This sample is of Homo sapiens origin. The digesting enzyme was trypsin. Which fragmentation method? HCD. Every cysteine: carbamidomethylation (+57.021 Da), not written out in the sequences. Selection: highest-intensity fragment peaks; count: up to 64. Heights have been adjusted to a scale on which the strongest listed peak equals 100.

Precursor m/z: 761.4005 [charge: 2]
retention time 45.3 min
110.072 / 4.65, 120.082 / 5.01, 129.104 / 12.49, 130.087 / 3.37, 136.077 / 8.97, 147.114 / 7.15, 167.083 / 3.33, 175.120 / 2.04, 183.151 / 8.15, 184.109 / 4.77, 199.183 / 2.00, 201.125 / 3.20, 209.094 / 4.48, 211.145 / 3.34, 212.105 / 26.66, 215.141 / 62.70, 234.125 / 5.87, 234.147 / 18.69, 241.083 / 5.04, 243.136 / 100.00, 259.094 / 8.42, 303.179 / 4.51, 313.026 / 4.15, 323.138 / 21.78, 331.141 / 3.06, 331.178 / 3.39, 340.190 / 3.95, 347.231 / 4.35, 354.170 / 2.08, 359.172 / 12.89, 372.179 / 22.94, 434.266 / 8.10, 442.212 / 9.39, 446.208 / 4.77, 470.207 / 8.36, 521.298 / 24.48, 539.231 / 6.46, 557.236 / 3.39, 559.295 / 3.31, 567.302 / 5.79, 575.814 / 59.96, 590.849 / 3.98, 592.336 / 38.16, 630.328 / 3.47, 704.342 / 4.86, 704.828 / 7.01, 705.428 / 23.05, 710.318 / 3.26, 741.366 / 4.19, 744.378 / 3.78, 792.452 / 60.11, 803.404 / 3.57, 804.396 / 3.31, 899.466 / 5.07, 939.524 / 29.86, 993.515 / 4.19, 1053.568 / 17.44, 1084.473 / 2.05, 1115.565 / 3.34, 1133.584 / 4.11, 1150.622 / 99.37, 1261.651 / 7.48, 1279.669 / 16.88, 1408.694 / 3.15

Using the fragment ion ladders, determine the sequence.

For precursor m/z 761.4005 and charge 2+: neutral mass 1520.786 Da.

y series, reading in from the C-terminus, initial value water plus a proton (19.018):
y1 147.114: +128.096 = K
y2 234.147: +87.033 = S
y3 347.231: +113.084 = L/I
y4 434.266: +87.035 = S
y5 521.298: +87.032 = S
y6 592.336: +71.038 = A
y8 792.452: +200.116 = a gap consistent with L/I + S, or T + V
y9 939.524: +147.072 = F
y10 1053.568: +114.044 = N
y11 1150.622: +97.054 = P
y12 1279.669: +129.047 = E
The whole peptide (MH+) lies 242.12 above the last y ion, matching a gap consistent with E + L/I, or K + N

b ions read from the N-terminal end; the starting point is a proton (1.007):
b2 243.136: +242.129 = a gap consistent with E + L/I, or K + N
b3 372.179: +129.043 = E

Reading, N- to C-terminus: [242.129 Da]EPNF[200.116 Da]ASSLSK (unresolved stretches are given as masses). Each L may be isoleucine.

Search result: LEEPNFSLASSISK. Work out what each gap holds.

LE accounts for the 242.129 gap (calc. 242.127).
SL accounts for the 200.116 gap (calc. 200.116).
The peptide's calculated mass is 1520.772 Da.

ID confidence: secure
Fragment ions: 243.136 b(2), 1150.622 y(11), 215.141 a(2), 792.452 y(8), 575.814 y(11)^2, 592.336 y(6), 939.524 y(9), 212.105 internal PN, 521.298 y(5), 372.179 b(3), 234.147 y(2), 1053.568 y(10), 1279.669 y(12), 359.172 internal PNF, 129.104 y(1)-H2O, 259.094 internal EE, 434.266 y(4), 1261.651 y(12)-H2O, 147.114 y(1), 567.302 y(11)-NH3^2, 241.083 internal EE-H2O, 120.082 imm. F, 184.109 internal PN-CO, 446.208 internal PNFS, 347.231 y(3), 1133.584 y(11)-NH3, 630.328 internal PNFSLA, 130.087 y(1)-NH3, 559.295 internal PNFSL, 201.125 internal SL, 354.170 b(3)-H2O